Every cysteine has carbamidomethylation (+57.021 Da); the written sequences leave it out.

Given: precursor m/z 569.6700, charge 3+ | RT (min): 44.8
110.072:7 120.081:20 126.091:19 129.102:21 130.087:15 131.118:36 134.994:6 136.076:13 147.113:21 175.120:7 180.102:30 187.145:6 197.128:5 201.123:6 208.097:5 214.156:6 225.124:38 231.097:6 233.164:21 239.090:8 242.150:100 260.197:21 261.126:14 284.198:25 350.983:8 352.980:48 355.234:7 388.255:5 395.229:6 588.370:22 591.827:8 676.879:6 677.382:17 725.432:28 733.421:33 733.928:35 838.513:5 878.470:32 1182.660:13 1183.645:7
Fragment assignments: 147.113 [y1 +K], 260.197 [y2 +L], 388.255 [y3 +Q], 588.370 [y5 +SL], 725.432 [y6 +H], 838.513 [y7 +I], 1182.660 [y10 +SQE], 591.827 [y10²⁺], 676.879 [y11²⁺ +K[Acetyl]], 733.421 [y12²⁺ +L], 242.150 [b2 +LQ], 355.234 [b3 +L], 129.102 [y1-H2O], 130.087 [y1-NH3], 225.124 [b2-NH3], 214.156 [a2], 201.123 [internal SL], 284.198 [internal LK[Acetyl]], 110.072 [imm H], 126.091 [imm K(ac)-NH3], 733.928 [y12²⁺ isotope]
ID: LQLK[Acetyl]SQEIHSLQLK (strong)
Mods: acetylation on K4 | Monoisotopic mass: 1705.9727 Da | Error: +9.1 ppm | Bond coverage: 9 of 13 | Precursor neutral mass: 1705.988 Da | Order not fixed by the main ion series: L1-Q2, S5-E7, S10-L11

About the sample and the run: organism=Homo sapiens. Protease used: trypsin. The fragments were produced by HCD.